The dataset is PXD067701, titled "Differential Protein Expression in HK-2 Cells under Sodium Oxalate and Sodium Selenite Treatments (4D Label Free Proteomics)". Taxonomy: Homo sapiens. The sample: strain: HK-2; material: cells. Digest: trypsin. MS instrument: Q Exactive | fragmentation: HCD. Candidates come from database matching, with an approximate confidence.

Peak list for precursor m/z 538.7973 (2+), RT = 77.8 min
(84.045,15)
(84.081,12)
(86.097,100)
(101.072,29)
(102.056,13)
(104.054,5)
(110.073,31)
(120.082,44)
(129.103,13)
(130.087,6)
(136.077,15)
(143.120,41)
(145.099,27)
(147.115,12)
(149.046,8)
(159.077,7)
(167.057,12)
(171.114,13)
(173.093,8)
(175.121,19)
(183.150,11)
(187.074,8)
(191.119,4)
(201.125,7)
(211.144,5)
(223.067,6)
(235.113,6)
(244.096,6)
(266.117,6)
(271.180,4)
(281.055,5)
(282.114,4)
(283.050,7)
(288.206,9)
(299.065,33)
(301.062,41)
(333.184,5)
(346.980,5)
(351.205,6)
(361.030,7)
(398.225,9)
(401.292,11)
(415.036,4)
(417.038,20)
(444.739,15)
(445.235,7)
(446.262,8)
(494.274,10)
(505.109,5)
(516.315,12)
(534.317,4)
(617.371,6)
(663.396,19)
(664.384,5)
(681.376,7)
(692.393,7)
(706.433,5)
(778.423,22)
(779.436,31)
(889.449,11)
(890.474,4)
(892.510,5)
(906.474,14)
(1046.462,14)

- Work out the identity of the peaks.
  Q-NH3 immonium	84.045
L/I immonium	86.097
Q immonium	101.072
F immonium	120.082
a2	143.120
b2	171.114
y1	175.121
a3	271.180
y2	288.206
y3	401.292
y7-H2O++	444.739
y7-NH3++	445.235
y4	516.315
y5	663.396
y6	778.423
y7-NH3	889.449
y7	906.474

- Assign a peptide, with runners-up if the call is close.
  GLQDFDLLR - almost certain

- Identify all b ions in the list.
  b2.